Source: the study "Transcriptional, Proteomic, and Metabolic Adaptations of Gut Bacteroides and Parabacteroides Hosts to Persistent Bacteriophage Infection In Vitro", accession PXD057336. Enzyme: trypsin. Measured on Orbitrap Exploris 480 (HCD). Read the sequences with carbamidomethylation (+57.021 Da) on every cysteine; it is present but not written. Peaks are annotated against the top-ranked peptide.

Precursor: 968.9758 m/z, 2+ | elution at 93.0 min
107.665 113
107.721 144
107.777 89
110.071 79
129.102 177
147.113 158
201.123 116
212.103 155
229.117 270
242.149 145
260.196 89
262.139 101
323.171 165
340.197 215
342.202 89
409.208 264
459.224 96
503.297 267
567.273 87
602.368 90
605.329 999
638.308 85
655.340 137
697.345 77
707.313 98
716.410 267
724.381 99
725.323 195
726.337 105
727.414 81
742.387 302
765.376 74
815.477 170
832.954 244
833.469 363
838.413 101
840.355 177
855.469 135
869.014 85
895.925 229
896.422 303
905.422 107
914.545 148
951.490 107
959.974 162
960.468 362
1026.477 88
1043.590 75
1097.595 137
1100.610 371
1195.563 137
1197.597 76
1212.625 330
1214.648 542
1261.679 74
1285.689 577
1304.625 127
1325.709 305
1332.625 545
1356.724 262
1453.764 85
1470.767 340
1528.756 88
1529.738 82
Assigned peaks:
* 147.113 = y1+
* 262.139 = y2+
* 409.208 = y3+
* 605.329 = y5+
* 742.387 = y6+
* 855.469 = y7+
* 1097.595 = y9+
* 1212.625 = y10+
* 1325.709 = y11+
* 725.323 = b6+
* 840.355 = b7+
* 1195.563 = b10+
* 1332.625 = b11+
* 1528.756 = b13+
* 838.413 = b14++
* 895.925 = b15++
* 129.102 = y1-H2O+
* 724.381 = y6-H2O+
* 707.313 = b6-H2O+
* 1304.625 = a11+
* 959.974 = precursor-H2O++
* 960.468 = precursor-NH3++
* 201.123 = LD-CO internal
* 229.117 = LD internal
* 323.171 = PN[Ammonia-loss]K internal
* 459.224 = PVFD internal
* 110.071 = imm H
* 896.422 = b15++ isotope
Interpretation: CEPN[Ammonia-loss]KLDELLHPVFDK (prob. 0.40)
Precursor neutral mass: 1935.937 Da